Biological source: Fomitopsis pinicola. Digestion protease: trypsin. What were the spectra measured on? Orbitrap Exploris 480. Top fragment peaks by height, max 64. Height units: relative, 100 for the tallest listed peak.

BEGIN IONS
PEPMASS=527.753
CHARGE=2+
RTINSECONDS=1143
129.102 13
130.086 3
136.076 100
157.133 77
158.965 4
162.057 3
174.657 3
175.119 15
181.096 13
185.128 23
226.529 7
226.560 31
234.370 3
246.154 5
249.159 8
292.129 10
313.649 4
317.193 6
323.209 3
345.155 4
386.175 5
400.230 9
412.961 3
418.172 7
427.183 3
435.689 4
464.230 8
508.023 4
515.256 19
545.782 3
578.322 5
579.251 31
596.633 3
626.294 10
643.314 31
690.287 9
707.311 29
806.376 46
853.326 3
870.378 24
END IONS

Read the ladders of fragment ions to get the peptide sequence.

Precursor record: m/z 527.753 | charge 2+ | neutral mass 1053.491 Da.

Reading from the C-terminal end, the y series starts at water plus a proton (19.018):
y1 175.119: +156.101 = R
y2 246.154: +71.035 = A
y3 317.193: +71.039 = A
y4 464.230: +147.037 = M(+15.99)
y5 579.251: +115.021 = D
y6 707.311: +128.060 = Q
y7 870.378: +163.067 = Y
From the last y ion up to MH+: 184.12 = tentatively A + L/I, order unknown

The steps fix <184.12>YQDM[+15.9949]AAR, where a mass stands for residues that they leave open.

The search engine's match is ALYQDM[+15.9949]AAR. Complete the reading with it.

AL accounts for the 184.12 gap (calc. 184.121).
Its calculated mass is 1053.491 Da, and the precursor gives 1053.491.

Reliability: almost certain, 99%
Identified fragments:
136.076,Y immonium
157.133,a2
175.119,y1
185.128,b2
246.154,y2
292.129,YQ internal
317.193,y3
345.155,y6-H2O++
400.230,y4-CH4SO
427.183,y7-NH3++
435.689,y7++
464.230,y4
515.256,y5-CH4SO
579.251,y5
643.314,y6-CH4SO
690.287,y6-NH3
707.311,y6
806.376,y7-CH4SO
870.378,y7